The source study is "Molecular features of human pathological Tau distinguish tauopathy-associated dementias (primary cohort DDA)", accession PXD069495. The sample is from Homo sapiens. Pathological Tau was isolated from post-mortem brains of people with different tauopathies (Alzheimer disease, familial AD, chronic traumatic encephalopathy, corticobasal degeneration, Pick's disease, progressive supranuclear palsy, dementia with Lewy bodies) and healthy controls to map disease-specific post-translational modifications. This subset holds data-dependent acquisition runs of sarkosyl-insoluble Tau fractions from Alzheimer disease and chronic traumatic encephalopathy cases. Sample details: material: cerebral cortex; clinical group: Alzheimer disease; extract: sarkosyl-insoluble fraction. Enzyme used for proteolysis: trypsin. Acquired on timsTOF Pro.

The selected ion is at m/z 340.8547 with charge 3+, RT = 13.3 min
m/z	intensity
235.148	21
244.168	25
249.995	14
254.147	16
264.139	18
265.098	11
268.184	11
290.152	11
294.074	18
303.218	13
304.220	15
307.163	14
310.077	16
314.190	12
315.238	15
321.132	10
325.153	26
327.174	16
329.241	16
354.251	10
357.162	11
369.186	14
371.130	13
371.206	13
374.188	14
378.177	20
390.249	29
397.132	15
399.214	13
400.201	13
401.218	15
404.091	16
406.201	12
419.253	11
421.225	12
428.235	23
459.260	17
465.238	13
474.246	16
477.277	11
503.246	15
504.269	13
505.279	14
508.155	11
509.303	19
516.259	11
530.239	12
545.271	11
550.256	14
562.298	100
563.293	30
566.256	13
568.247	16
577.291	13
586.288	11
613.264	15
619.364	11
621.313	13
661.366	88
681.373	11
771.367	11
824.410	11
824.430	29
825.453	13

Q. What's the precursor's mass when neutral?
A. 1019.542 Da, found by subtracting 1.00728 from the m/z and multiplying the difference by 3.

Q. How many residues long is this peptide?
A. The peptide is 9 residues long.

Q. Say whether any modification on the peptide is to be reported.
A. Modifications to report: none.

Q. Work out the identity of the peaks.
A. y2 303.218, y3 390.249, y4 505.279, y5 562.298, y6 661.366, y7 824.430, b4 459.260, y5-NH3 545.271

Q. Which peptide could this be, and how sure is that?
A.
1. VPYVGDSKR (confidence 99%)

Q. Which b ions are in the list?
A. b4.